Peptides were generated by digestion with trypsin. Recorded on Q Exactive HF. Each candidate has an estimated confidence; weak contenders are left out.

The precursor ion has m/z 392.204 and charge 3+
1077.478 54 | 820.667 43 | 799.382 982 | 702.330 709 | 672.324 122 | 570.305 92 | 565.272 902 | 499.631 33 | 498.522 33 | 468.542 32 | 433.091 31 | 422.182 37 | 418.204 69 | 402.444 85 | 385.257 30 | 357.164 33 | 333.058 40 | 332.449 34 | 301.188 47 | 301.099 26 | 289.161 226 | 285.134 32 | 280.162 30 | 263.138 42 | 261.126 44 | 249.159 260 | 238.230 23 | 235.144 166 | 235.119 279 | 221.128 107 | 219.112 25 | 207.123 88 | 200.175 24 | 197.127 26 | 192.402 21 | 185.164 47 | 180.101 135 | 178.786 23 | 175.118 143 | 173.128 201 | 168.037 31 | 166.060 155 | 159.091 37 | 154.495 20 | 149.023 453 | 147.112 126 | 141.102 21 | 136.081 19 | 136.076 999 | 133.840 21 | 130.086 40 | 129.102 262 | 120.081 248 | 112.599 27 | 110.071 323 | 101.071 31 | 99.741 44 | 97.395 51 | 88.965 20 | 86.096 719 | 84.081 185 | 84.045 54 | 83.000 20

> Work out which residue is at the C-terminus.
That is arginine (R).

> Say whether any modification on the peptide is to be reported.
No, nothing to report.

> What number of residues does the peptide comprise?
It has 9 residues.

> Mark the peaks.
mz,ion
136.076,Imm-Y
799.382,y6
565.272,y4
86.096,Imm-L/I
702.330,y5
110.071,Imm-H
235.119,internal PH
120.081,Imm-F
289.161,y2
235.144,a2
175.118,y1
207.123,internal PH-CO
418.204,y3
84.045,Imm-E-H2O
263.138,b2
285.134,internal HF

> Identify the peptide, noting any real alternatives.
VYIPHFENR
Reliability: secure, 99%

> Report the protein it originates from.
Epidermal growth factor receptor kinase substrate eps8-related protein (A0A5K4ED01), residues 375 to 383 (not unique: other genes encoding it, 2).

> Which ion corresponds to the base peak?
That's Imm-Y at m/z 136.076, in other words the immonium ion of tyrosine.

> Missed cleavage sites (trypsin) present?
None present.

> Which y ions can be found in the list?
y1, y2, y3, y4, y5 and y6.